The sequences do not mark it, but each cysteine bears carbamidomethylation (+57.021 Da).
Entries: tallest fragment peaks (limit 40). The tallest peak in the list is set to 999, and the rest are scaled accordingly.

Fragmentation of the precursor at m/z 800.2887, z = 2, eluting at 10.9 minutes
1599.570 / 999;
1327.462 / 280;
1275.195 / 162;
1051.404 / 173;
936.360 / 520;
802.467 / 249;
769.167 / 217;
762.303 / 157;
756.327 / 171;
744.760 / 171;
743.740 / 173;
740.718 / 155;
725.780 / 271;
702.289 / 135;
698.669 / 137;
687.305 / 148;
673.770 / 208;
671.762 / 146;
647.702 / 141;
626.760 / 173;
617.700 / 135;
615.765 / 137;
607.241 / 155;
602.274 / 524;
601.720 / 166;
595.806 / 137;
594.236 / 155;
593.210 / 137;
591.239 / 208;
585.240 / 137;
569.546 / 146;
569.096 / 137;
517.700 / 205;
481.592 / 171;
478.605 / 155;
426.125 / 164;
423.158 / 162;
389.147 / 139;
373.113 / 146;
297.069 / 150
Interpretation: LCDCDSSCPDNEK (almost certain)
Chemical formula: C59H94N18O28S3 | Precursor mass error: -1.2 ppm | Matched intensity: 36% | Cleavages seen: 6 of 12 | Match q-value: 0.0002 | Precursor neutral mass: 1598.563 Da
Assigned peaks: 602.27 (y5), 762.30 (y6), 936.36 (y8), 1051.40 (y9), 743.74 (y12++), 389.15 (b3), 585.24 (y5-NH3), 1599.57 (prec), 373.11 (CPD internal)

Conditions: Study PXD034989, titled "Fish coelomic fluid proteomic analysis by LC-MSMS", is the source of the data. The protease used was trypsin. Instrument of acquisition: timsTOF Pro.